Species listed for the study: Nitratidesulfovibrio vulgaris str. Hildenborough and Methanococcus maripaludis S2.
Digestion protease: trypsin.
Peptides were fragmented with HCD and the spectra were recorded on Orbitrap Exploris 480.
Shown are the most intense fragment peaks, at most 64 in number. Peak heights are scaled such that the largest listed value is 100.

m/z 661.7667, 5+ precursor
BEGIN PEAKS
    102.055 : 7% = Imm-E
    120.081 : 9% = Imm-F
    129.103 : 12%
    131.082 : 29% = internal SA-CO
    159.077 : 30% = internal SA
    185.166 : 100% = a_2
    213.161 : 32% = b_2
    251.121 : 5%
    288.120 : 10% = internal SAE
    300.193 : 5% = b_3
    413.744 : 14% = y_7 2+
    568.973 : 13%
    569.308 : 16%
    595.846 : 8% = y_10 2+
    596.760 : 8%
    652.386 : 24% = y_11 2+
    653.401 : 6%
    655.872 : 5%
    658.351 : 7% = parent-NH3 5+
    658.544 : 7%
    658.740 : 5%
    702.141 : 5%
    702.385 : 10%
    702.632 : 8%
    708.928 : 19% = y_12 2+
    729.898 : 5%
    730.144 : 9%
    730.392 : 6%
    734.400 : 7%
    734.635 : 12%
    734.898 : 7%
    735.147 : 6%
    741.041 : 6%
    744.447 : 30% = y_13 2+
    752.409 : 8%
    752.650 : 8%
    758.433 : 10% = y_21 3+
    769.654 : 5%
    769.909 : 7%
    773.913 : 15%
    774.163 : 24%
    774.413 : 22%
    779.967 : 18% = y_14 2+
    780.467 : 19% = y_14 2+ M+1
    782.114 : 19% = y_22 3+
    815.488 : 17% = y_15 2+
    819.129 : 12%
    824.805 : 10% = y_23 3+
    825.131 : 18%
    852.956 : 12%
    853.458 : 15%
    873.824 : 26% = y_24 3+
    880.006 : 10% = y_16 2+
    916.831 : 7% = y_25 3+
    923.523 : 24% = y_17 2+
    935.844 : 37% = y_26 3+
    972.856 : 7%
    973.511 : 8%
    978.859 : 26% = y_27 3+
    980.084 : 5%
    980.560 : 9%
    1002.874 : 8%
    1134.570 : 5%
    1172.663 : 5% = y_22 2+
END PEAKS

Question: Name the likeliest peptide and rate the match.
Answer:
- VISAEGEFQAADKLSEAAAIIARHPEALQLR - 0.99

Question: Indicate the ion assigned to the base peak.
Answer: m/z 185.166 represents a_2, namely the first 2 residues (VI), charge 1+, minus CO.

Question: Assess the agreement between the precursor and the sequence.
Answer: The m/z calculates to 661.7588, so the error is +12.0 ppm.

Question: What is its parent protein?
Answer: SPFH domain/Band 7 family protein (DVU_3355, Q725R9, Nitratidesulfovibrio vulgaris), residues 184 to 214.